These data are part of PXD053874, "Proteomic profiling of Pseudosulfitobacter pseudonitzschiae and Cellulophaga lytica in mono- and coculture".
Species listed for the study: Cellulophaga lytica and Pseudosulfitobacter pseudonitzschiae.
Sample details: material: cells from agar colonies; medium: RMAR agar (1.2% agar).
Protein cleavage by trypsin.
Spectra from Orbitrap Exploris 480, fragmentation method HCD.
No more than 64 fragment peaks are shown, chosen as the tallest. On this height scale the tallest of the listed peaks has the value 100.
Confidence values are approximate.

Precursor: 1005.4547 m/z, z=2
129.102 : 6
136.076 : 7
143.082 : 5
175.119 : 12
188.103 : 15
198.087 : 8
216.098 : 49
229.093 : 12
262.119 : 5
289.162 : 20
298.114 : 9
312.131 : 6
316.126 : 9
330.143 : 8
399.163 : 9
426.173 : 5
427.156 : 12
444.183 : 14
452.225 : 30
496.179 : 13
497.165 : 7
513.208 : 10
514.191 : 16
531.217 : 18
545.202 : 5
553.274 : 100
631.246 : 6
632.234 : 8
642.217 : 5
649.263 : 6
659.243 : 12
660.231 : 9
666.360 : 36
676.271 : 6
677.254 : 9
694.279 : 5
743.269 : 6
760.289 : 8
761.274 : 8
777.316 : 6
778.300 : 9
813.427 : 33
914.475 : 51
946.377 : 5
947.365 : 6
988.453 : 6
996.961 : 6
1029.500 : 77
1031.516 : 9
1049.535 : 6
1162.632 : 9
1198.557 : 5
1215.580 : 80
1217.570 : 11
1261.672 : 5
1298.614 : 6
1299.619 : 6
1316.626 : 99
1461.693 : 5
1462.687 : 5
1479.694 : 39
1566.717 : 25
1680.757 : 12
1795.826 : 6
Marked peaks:
- 553.274: y4
- 1316.626: y10
- 1215.580: y9
- 1029.500: y8
- 914.475: y7
- 216.098: b2
- 1479.694: y11
- 666.360: y5
- 813.427: y6
- 452.225: y3
- 1566.717: y12
- 289.162: y2
- 531.217: b5
- 514.191: b5-NH3
- 188.103: a2
- 444.183: b4
- 427.156: b4-NH3
- 175.119: y1
- 1680.757: y13
- 229.093: internal-NN
- 513.208: b5-H2O
- 677.254: b6-NH3
- 778.300: b7-NH3
- 298.114: internal-NNS-H2O
- 316.126: internal-NNS
- 198.087: b2-H2O
- 330.143: b3
- 136.076: imm. Y
- 676.271: b6-H2O
- 1299.619: y10-H2O M+1
- 312.131: b3-H2O
- 1298.614: y10-H2O
- 777.316: b7-H2O
- 426.173: b4-H2O
- 1462.687: y11-H2O M+1
- 1198.557: y9-NH3
- 1461.693: y11-H2O
- 694.279: b6
Interpretation: NTNNSYTWDTFITYNR
ID confidence: 99%
Matched intensity: 82%
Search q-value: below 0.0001
Protein: TonB-dependent receptor plug (Celly_3253, F0RF54)
Taxon: Cellulophaga lytica
Precursor neutral mass: 2008.895 Da
Order not fixed by the main ion series: N1-T2